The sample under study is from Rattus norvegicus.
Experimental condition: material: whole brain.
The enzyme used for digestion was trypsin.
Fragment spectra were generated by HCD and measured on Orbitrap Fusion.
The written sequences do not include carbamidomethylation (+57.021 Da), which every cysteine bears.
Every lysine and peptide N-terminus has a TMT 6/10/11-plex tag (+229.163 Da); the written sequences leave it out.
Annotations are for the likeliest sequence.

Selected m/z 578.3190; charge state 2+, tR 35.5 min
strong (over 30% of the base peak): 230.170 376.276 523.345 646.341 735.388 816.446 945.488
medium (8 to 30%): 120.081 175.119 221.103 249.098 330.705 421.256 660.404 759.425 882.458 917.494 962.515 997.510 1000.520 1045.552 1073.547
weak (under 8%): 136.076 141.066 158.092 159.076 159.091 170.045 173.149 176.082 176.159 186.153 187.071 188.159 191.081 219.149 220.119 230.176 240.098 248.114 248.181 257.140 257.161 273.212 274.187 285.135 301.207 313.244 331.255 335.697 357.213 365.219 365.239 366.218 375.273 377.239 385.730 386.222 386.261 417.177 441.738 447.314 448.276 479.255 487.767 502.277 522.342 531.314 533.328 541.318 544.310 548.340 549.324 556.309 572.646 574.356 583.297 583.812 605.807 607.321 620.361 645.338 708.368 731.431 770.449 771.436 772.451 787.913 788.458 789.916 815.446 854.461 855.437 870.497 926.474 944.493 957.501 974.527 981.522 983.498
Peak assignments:
  175.119 y1 +R
  274.187 y2 +V
  421.256 y3 +F
  607.321 y5 +AD
  708.368 y6 +T
  855.437 y7 +F
  301.207 b1 +A
  448.276 b2 +F
  549.324 b3 +T
  620.361 b4 +A
  735.388 b5 +D
  882.458 b6 +F
  981.522 b7 +V
  158.092 y1-NH3
  257.161 y2-NH3
  531.314 b3-H2O
  273.212 a1
  854.461 a6
  120.081 immonium F
  230.170 whole tag
Candidate: AFTADFVR 90%
Modifications: only the fixed ones; Formula: C51[13C]4H83N12[15N]O14; Precursor error: -4.5 ppm; Intensity explained: 20%; Cleavages seen: 7 of 7; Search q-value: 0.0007; Protein: Serine/threonine-protein kinase SMG1 (Smg1, A0A8I6GK52); Location: 3082-3089; Species: Rattus norvegicus; Precursor neutral mass: 1154.623 Da